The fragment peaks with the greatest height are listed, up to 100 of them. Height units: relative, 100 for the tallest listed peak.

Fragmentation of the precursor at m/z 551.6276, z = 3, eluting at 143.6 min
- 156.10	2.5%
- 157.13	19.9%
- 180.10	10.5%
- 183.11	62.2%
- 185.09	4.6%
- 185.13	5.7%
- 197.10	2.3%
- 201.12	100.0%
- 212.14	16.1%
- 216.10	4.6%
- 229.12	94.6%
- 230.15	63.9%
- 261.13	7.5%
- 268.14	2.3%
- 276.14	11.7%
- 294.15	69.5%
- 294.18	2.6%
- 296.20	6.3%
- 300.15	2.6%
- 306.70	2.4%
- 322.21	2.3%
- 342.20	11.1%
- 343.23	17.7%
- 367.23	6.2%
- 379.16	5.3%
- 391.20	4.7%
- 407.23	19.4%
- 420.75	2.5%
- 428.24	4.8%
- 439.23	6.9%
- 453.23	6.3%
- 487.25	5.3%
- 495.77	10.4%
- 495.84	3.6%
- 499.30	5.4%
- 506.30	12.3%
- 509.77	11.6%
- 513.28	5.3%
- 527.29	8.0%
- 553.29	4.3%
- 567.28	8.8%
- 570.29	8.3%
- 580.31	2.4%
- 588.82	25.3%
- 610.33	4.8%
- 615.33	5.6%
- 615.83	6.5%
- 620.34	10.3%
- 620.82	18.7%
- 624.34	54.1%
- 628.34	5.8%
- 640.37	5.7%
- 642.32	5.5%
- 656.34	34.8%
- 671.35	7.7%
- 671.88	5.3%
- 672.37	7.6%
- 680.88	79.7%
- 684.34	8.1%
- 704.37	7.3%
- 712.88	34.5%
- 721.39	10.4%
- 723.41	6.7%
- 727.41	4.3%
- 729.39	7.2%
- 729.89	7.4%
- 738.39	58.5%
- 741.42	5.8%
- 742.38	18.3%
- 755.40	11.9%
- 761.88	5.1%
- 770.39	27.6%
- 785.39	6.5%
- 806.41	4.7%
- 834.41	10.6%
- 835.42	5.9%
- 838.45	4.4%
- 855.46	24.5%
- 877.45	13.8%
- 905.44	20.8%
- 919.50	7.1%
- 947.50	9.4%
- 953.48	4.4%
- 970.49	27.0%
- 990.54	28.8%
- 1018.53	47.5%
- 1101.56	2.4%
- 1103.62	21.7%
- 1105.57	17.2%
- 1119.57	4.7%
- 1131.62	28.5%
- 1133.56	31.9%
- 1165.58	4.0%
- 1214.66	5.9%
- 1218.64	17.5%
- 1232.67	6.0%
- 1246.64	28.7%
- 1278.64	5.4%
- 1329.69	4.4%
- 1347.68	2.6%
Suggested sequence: LDLAGRELTNYLM[Oxidation]K
Confidence in the match: 99%
PTMs: oxidation on M13
Molecular formula: C72H121N19O23S
Monoisotopic mass: 1651.8603 Da
Error: +0.4 ppm
Share of listed intensity explained: 56%
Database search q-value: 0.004
Observed mass: 1651.861 Da
Stretches of unproven order: G5-E7, M13-K14
Interpreted peaks:
y2: 294.15
y3: 407.23
y4: 570.29
y5: 684.34
y6: 785.39
y10²⁺: 620.82
y11²⁺: 656.34
y12²⁺: 712.88
y13²⁺: 770.39
b2: 229.12
b3: 342.20
b7: 755.40
b11: 1246.64
y2-CH4SO: 230.15
y2-H2O: 276.14
y3-CH4SO: 343.23
y4-CH4SO: 506.30
y5-CH4SO: 620.34
y6-CH4SO: 721.39
y10-CH4SO²⁺: 588.82
y11-CH4SO²⁺: 624.34
y12-CH4SO²⁺: 680.88
y12-NH3²⁺: 704.37
y13-CH4SO²⁺: 738.39
y13-NH3²⁺: 761.88
a2: 201.12
a7: 727.41
a11: 1218.64
internal DLA: 300.15
internal TNY: 379.16
internal NYL: 391.20

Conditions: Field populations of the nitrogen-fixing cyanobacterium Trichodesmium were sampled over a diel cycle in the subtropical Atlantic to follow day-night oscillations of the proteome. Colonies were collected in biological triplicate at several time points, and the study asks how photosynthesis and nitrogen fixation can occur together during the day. Experimental condition: organism: Trichodesmium; material: colonies of mixed morphology; setting: open ocean surface, subtropical Atlantic; extract: SDS protein extract, tryptic digest. Enzymatic digestion was performed using trypsin. The instrument was Q Exactive HF.